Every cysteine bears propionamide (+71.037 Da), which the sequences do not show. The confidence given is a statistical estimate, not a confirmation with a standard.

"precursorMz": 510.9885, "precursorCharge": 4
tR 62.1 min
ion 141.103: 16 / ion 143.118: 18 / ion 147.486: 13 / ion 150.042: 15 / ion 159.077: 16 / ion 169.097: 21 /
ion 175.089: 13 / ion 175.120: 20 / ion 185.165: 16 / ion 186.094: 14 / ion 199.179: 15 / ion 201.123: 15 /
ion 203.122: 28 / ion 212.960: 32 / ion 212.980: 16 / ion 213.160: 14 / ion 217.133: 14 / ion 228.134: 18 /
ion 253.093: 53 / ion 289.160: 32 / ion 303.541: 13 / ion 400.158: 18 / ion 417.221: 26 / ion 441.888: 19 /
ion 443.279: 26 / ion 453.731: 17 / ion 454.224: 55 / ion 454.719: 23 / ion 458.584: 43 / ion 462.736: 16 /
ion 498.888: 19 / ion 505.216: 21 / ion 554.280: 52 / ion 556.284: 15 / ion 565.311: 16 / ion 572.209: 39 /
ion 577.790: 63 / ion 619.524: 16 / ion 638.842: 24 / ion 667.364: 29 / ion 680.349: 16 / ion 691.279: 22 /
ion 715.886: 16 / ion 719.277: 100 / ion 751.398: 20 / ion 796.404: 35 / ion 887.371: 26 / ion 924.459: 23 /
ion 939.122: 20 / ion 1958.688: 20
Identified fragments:
* 175.120 = y(1) +R
* 289.160 = y(3) +GG
* 417.221 = y(4) +Q
* 554.280 = y(5) +H
* 667.364 = y(6) +L
* 796.404 = y(7) +E
* 924.459 = y(8) +Q
* 462.736 = y(8)²⁺
* 577.790 = y(10)²⁺ +MV
* 253.093 = b(2) +DH
* 400.158 = b(3) +F
* 572.209 = b(5) +GD
* 719.277 = b(6) +F
* 887.371 = b(8) +PA
* 453.731 = y(8)-H2O²⁺
* 454.224 = y(8)-NH3²⁺
* 691.279 = a(6)
* 141.103 = int. PA-CO
* 169.097 = int. PA
* 228.134 = int. VQ
Shortlist:
  DHFGDFPAMVQELHQGGR, probability 99%
Mods: none; Elemental formula: C89H129N27O27S; Precursor error: -1.1 ppm; Intensity explained: 54%; Organism: Bos taurus; Residues the ladder does not order: D1-H2, G4-D5, P7-A8, M9-V10

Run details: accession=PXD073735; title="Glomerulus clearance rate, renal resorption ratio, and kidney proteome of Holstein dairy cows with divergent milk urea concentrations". The sample material stems from Bos taurus. Conditions of this sample: strain: German Holstein; material: kidney cortex and medulla; medium: total mixed ration, 15% crude protein. Protein digestion was performed with trypsin. The spectra were recorded on Q Exactive HF.